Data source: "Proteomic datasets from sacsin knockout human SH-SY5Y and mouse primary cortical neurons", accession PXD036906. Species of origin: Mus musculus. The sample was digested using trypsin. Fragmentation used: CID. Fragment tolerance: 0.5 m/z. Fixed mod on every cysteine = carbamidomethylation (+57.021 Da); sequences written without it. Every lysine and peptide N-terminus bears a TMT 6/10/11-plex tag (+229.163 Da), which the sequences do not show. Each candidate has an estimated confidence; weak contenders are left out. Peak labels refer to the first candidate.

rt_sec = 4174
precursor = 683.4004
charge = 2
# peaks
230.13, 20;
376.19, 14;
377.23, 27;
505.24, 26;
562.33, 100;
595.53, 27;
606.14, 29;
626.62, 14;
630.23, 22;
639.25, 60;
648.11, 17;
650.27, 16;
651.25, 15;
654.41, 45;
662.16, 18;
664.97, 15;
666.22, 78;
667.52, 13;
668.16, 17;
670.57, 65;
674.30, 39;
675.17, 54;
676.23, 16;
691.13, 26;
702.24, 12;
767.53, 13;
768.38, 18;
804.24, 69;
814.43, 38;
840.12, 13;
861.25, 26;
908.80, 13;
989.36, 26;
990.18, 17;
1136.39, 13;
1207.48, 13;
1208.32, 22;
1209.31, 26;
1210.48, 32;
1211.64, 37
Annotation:
  376.19 y1
  377.23 b1
  505.24 b2
  562.33 y2 or b3
  674.30 parent-H2O(2+)
  675.17 b4
  676.23 b4+i
  691.13 y3
  804.24 y4 or b5
  861.25 y5
  989.36 y6
  990.18 y6+i
Likeliest peptide: FQGLEWK, very strong
PTMs: only the fixed ones
Chemical formula: C60[13C]8H102N12[15N]2O15
Precursor error: +0.3 ppm
Explained intensity: 38%
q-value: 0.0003
Protein match: ATP-binding cassette sub-family B member 6 (Abcb6, Q9DC29)
Residues: 483-489
Protein's organism: Mus musculus